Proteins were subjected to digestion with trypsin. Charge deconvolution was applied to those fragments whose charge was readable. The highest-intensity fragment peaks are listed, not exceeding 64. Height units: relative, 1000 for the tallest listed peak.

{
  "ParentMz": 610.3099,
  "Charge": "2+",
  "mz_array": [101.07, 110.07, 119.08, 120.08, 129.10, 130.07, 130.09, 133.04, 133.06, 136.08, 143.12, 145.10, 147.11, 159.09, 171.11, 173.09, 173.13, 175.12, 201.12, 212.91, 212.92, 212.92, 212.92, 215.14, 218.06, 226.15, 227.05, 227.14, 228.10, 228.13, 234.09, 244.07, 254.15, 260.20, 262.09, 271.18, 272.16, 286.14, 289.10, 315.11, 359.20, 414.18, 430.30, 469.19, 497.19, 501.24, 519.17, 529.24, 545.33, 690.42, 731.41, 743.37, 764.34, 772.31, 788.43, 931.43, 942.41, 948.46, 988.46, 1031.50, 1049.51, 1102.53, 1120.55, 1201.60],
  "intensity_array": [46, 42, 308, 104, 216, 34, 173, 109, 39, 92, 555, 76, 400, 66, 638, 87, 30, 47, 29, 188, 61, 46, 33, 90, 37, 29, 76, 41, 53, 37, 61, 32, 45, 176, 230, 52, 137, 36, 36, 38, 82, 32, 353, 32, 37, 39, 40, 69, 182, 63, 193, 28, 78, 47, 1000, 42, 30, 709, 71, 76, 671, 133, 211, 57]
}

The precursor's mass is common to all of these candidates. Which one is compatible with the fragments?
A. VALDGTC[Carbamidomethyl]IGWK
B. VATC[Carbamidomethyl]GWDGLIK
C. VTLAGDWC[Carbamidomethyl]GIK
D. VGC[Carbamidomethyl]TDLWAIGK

VATC[Carbamidomethyl]GWDGLIK, labeled B.

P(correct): 99%
Fragment matches:
147.11	y1
260.20	y2
430.30	y4
545.33	y5
731.41	y6
788.43	y7
948.46	y8
1049.51	y9
1120.55	y10
171.11	b2
272.16	b3
129.10	y1-H2O
130.09	y1-NH3
931.43	y8-NH3
1031.50	y9-H2O
1102.53	y10-H2O
254.15	b3-H2O
414.18	b4-H2O
772.31	b7-H2O
942.41	b9-H2O
143.12	a2
145.10	internal AT-CO
173.09	internal AT
218.06	internal C[Carbamidomethyl]G
234.09	internal TC[Carbamidomethyl]-CO
244.07	internal TC[Carbamidomethyl]-H2O
262.09	internal TC[Carbamidomethyl]
286.14	internal DGL
519.17	internal C[Carbamidomethyl]GWD
133.04	imm(C(cam))
159.09	imm(W)